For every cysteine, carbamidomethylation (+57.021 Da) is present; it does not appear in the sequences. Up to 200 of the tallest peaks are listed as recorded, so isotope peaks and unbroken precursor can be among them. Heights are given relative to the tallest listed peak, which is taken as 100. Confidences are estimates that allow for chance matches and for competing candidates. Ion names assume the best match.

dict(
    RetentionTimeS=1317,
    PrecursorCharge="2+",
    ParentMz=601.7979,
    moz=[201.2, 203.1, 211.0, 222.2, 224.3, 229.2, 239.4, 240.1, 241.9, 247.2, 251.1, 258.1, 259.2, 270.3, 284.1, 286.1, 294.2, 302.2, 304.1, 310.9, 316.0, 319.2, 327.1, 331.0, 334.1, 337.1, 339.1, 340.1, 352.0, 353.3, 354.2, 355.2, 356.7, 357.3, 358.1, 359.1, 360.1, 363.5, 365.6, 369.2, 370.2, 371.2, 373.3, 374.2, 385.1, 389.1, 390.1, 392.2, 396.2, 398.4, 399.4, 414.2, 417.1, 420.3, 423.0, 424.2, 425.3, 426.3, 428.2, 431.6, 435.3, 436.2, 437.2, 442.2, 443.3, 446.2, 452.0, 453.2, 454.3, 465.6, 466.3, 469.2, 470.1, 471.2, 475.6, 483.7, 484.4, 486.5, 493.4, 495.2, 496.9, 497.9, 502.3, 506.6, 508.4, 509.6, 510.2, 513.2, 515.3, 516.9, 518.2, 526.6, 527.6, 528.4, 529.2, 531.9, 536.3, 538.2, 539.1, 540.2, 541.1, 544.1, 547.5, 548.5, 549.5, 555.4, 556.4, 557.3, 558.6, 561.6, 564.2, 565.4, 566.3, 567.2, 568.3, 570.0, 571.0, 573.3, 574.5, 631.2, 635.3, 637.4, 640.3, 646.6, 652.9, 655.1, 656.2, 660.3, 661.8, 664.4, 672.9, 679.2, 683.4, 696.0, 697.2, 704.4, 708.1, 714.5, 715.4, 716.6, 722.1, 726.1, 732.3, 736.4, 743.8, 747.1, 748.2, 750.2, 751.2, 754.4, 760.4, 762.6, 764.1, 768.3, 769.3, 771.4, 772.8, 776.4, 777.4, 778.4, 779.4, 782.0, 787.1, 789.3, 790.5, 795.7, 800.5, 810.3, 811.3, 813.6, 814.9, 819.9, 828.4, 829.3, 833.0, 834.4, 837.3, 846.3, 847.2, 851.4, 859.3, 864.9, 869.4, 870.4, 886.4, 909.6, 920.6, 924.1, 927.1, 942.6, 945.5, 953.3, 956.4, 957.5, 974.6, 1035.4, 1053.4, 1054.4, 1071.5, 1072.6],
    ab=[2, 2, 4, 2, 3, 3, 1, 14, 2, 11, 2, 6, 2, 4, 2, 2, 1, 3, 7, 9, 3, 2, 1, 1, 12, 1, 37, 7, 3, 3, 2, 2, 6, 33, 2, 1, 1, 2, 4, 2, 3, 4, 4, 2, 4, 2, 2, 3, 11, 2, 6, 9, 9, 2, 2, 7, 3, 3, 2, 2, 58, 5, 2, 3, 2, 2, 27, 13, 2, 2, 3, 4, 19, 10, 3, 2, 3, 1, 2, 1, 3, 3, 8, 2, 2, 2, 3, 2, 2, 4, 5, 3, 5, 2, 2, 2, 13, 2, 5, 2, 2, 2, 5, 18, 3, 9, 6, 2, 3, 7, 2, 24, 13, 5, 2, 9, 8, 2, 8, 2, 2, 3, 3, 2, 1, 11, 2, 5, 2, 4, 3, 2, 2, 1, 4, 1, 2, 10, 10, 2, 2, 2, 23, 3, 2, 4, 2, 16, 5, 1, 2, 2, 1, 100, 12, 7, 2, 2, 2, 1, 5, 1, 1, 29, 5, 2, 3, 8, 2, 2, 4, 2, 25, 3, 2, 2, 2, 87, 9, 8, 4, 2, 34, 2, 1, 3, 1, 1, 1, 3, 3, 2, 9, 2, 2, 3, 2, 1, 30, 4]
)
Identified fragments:
247.2 y2
334.1 y3
435.3 y4
548.5 y5
732.3 y7
789.3 y8
846.3 y9
945.5 y10
258.1 b2
357.3 b3
414.2 b4
655.1 b7
768.3 b8
869.4 b9
956.4 b10
1071.5 b11
417.1 y4-H2O
771.4 y8-H2O
828.4 y9-H2O
240.1 b2-H2O
339.1 b3-H2O
396.2 b4-H2O
851.4 b9-H2O
358.1 b3 iso1
436.2 y4 iso1
549.5 y5 iso1
656.2 b7 iso1
769.3 b8 iso1
829.3 y9-H2O iso1
847.2 y9 iso1
870.4 b9 iso1
957.5 b10 iso1
1072.6 b11 iso1
Candidate: EQVGGPSLTSDL
Confidence: very high, 99%
Mods: none
Elemental formula: C50H83N13O21
Calculated mass: 1201.5826 Da
Backbone bonds with an ion: 9 of 11
Source protein: Vitronectin (VTN, P04004)
Residues: 91-102
Observed mass: 1201.581 Da
Peptide ends: one end was not made by the enzyme
Order not fixed by the main ion series: E1-Q2, P6-S7

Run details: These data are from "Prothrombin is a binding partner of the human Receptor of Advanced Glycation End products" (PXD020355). The sample was taken from Homo sapiens. Experimental condition: material: plasma; extract: pull-down eluate, SDS-PAGE gel band, trypsin and chymotrypsin in-gel digest; fraction: gel spot 28. Digested with chymotrypsin. Instrument: LTQ Orbitrap, CID. The fragment scans are low resolution (about ±0.5 m/z).